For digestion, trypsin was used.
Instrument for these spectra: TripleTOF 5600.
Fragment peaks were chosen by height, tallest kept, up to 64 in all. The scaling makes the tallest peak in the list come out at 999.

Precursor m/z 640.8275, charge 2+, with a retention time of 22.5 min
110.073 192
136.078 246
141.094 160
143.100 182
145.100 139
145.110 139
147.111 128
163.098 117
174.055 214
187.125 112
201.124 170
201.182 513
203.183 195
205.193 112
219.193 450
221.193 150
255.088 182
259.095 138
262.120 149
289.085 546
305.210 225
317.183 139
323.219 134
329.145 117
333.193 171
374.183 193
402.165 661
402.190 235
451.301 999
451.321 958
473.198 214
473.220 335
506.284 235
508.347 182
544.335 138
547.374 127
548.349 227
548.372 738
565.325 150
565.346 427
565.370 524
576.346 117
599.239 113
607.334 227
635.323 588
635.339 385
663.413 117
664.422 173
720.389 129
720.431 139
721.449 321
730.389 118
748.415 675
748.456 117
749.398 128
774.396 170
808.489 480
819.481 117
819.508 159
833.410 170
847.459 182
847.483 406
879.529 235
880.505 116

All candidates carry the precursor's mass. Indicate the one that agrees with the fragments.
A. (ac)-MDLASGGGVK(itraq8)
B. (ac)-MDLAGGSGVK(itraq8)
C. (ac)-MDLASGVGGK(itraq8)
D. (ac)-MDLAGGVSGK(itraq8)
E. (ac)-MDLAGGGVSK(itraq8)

The answer is (ac)-MDLASGVGGK(itraq8), option C. Ion types: b and y; matched: 9 for A, 7 for B, 11 for C, 8 for D and 7 for E.

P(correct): 99%
Interpreted peaks: 451.32 (y(1)); 508.35 (y(2)); 565.37 (y(3)); 664.42 (y(4)); 721.45 (y(5)); 808.49 (y(6)); 879.53 (y(7)); 174.06 (b(1)); 289.09 (b(2)); 402.17 (b(3)); 473.20 (b(4)); 548.35 (y(3)-NH3); 599.24 (b(6)-H2O); 374.18 (a(3)); 305.21 (intact tag)